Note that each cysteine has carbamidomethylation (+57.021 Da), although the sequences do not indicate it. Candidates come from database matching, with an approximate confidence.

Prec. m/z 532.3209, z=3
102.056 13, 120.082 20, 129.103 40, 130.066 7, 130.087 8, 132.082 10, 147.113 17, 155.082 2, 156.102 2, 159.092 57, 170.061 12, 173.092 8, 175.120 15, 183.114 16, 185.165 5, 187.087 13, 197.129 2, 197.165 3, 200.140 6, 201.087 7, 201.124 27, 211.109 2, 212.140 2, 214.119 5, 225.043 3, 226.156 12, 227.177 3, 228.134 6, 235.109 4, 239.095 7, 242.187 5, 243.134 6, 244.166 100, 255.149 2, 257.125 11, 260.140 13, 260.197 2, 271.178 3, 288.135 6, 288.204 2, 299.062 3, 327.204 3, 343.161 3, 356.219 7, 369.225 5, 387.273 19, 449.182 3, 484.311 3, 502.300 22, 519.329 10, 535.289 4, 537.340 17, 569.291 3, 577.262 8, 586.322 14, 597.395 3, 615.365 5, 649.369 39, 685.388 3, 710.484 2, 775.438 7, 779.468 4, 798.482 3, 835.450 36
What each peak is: 147.113 = y1+, 244.166 = y2+, 586.322 = y5+, 685.388 = y6+, 798.482 = y7+, 201.087 = b2+, 129.103 = y1-H2O+, 130.087 = y1-NH3+, 226.156 = y2-H2O+, 569.291 = y5-NH3+, 537.340 = b5-H2O+, 779.468 = b7-H2O+, 102.056 = a1+, 173.092 = a2+, 327.204 = internal-LVN, 343.161 = internal-NLD, 356.219 = internal-LLE, 484.311 = internal-KLLE
Possible peptides:
1. EALKLLELVNLDPK: good, 90%
Modified residues: none
Elemental formula: C73H127N17O22
Calculated mass: 1593.9342 Da
Precursor mass error: +4.2 ppm
Matched intensity: 37%
Bond coverage: 6 of 13
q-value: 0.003
Neutral mass: 1593.941 Da
Probably co-isolated: EVWFDVLR, charge 2, m/z 532.28; its peaks: 175.120 = y1+, 288.204 = y2+, 387.273 = y3+, 502.300 = y4+, 649.369 = y5+, 835.450 = y6+

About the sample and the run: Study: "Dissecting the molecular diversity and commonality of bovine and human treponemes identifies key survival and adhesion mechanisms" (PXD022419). The protease used was trypsin. Mass spectrometer used: Q Exactive.